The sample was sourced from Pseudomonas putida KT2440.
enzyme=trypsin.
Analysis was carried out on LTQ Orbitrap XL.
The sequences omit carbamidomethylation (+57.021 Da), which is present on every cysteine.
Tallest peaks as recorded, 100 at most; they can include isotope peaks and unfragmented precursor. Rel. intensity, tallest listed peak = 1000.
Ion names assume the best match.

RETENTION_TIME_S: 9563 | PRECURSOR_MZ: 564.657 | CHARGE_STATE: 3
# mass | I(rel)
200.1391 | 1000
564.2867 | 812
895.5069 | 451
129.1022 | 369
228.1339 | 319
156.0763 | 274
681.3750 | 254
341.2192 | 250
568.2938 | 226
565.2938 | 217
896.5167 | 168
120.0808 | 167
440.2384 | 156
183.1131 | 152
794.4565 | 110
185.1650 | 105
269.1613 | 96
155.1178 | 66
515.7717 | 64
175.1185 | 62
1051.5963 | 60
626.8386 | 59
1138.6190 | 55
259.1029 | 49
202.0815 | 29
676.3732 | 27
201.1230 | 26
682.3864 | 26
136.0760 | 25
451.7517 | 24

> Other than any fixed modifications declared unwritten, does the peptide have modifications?
No modifications to list.

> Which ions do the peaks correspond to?
175.1185: y_1 +R | 440.2384: y_4 +GHA | 568.2938: y_5 +Q | 681.3750: y_6 +L | 794.4565: y_7 +L | 895.5069: y_8 +T | 1051.5963: y_10 +GV | 1138.6190: y_11 +S | 626.8386: y_12++ +N | 676.3732: y_13++ +V | 228.1339: b_2 +NL | 341.2192: b_3 +L | 200.1391: a_2 | 183.1131: internal VT-H2O | 201.1230: internal VT | 202.0815: internal NS | 259.1029: internal NSG | 896.5167: y_8 isotope

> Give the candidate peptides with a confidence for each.
NLLVNSGVTLLQGHAR
Assignment confidence: 0.99

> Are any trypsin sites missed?
Missed sites: 0.

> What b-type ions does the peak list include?
b2 and b3.